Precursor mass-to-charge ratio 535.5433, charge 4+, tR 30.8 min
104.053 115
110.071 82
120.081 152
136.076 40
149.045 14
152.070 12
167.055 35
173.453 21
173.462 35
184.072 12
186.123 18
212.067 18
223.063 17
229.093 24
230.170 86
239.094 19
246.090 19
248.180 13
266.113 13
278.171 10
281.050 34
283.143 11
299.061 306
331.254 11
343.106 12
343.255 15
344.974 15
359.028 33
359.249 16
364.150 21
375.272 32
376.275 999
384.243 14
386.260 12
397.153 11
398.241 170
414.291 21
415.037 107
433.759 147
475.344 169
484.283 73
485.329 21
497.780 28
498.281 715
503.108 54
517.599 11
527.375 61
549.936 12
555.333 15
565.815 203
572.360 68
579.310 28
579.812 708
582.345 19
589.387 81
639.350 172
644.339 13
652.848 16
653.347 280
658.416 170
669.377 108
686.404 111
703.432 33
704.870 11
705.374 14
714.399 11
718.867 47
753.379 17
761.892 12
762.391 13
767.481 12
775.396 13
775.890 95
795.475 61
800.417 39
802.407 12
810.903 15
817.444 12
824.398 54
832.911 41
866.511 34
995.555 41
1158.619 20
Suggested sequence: (tmt)-LALMHAEYFMNNVK(tmt)
Chance of being right: 99%
Also possible: none close
Elemental formula: C92[13C]8H157N21[15N]2O24S2; Monoisotopic mass: 2138.1422 Da; Precursor error: +0.9 ppm; Explained intensity: 73%; Bonds covered: 13 of 13; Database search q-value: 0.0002; From protein: Kelch-like protein 10 (KLHL10, Q6JEL2); Position in protein: 231-244; Stretches of unproven order: none
Matched peaks: 376.28 = y1 | 498.28 = b7++ | 579.81 = b8++ | 653.35 = b9++ | 398.24 = b5++ | 658.42 = b4 | 475.34 = y2 | 120.08 = imm(F) | 433.76 = b6++ | 104.05 = imm(M) | 686.40 = y4-NH3 | 775.89 = b11++ | 230.17 = cleaved tag | 110.07 = imm(H) | 589.39 = y3 | 572.36 = y3-NH3 | 527.38 = b3 | 795.48 = b5 | 824.40 = b12-NH3++ | 718.87 = b10++ | 995.56 = b7 | 832.91 = b12++ | 136.08 = imm(Y) | 866.51 = b6 | 703.43 = y4 | 229.09 = internal NN | 364.15 = internal AEY | 414.29 = b2 | 1158.62 = b8 | 246.09 = internal MN | 359.25 = y1-NH3 | 343.26 = b1 | 644.34 = b9-H2O++ | 767.48 = a5 | 817.44 = y5-NH3

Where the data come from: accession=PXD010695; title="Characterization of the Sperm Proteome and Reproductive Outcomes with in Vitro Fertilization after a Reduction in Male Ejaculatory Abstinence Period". The sample analysed here came from Homo sapiens. Recorded for this sample: material: sperm from semen; clinical group: normal. Digestion protease: trypsin. MS2 spectra: HCD, acquired on Orbitrap Fusion.